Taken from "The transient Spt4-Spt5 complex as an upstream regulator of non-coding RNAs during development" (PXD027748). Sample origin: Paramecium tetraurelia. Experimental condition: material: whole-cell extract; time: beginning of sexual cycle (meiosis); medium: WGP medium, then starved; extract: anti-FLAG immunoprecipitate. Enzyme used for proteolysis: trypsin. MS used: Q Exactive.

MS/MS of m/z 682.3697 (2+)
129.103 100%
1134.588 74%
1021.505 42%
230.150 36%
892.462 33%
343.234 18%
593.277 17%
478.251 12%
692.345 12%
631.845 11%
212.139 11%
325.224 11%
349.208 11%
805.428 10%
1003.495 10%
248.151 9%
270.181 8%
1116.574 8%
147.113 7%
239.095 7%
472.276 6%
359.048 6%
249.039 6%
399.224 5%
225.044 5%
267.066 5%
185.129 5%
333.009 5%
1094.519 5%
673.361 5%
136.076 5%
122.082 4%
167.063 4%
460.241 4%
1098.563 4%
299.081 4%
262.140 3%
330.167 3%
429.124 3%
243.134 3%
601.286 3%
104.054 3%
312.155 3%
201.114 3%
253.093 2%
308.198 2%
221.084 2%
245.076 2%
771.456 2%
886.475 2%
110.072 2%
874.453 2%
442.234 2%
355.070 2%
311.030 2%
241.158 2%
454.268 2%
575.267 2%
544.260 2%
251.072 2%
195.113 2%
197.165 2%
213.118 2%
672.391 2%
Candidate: TKLESLVDETTK
Conf.: 0.99
Close rivals: none close
Modified residues: none | Monoisotopic mass: 1362.7242 Da | Intensity explained: 79% | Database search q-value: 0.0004 | Taxon: Paramecium tetraurelia
Peaks accounted for: 147.113 (y1), 349.208 (y3), 478.251 (y4), 593.277 (y5), 692.345 (y6), 805.428 (y7), 892.462 (y8), 1021.505 (y9), 1134.588 (y10), 631.845 (y11²⁺), 230.150 (b2), 343.234 (b3), 472.276 (b4), 672.391 (b6), 771.456 (b7), 1116.574 (b10), 129.103 (y1-H2O), 460.241 (y4-H2O), 575.267 (y5-H2O), 874.453 (y8-H2O), 1003.495 (y9-H2O), 212.139 (b2-H2O), 325.224 (b3-H2O), 454.268 (b4-H2O), 1098.563 (b10-H2O), 673.361 (parent-H2O²⁺), 243.134 (int. LE), 245.076 (int. DE), 312.155 (int. LES-H2O), 330.167 (int. LES)